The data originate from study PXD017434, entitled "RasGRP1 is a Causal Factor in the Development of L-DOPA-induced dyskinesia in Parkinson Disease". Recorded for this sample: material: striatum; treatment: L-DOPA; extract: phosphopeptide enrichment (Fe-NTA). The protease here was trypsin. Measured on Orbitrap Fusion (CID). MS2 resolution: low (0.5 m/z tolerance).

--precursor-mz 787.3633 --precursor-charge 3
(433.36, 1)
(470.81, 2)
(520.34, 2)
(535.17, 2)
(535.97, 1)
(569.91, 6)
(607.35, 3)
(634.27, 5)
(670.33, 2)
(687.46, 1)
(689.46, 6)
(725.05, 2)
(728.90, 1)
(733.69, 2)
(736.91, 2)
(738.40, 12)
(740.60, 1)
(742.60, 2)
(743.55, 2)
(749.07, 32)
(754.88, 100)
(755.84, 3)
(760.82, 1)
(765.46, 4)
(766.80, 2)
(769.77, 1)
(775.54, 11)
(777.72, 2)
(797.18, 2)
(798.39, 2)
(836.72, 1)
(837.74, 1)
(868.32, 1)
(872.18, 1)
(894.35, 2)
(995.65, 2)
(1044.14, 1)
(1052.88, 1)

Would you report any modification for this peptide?
Yes, as follows: a TMT 6/10/11-plex tag on the N-terminus, phosphorylation on S8 and a TMT 6/10/11-plex tag on K17.

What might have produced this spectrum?
[TMT6plex]-SSHENRES[Phospho]ETEGTSSGK[TMT6plex]
Match probability: 95%

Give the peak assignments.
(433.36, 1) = unknown
(470.81, 2) = unknown
(520.34, 2) = unknown
(535.17, 2) = b(7) 2+
(535.97, 1) = unknown
(569.91, 6) = b(8)-H3PO4 2+
(607.35, 3) = y(4)
(634.27, 5) = b(9)-H3PO4 2+
(670.33, 2) = b(4)
(687.46, 1) = unknown
(689.46, 6) = unknown
(725.05, 2) = b(10)-H2O 2+
(728.90, 1) = unknown
(733.69, 2) = unknown
(736.91, 2) = unknown
(738.40, 12) = unknown
(740.60, 1) = unknown
(742.60, 2) = unknown
(743.55, 2) = unknown
(749.07, 32) = b(11)-H3PO4 2+
(754.88, 100) = parent-H3PO4 3+
(755.84, 3) = unknown
(760.82, 1) = unknown
(765.46, 4) = y(6)
(766.80, 2) = unknown
(769.77, 1) = unknown
(775.54, 11) = unknown
(777.72, 2) = unknown
(797.18, 2) = unknown
(798.39, 2) = unknown
(836.72, 1) = unknown
(837.74, 1) = unknown
(868.32, 1) = unknown
(872.18, 1) = unknown
(894.35, 2) = unknown
(995.65, 2) = y(8)
(1044.14, 1) = unknown
(1052.88, 1) = unknown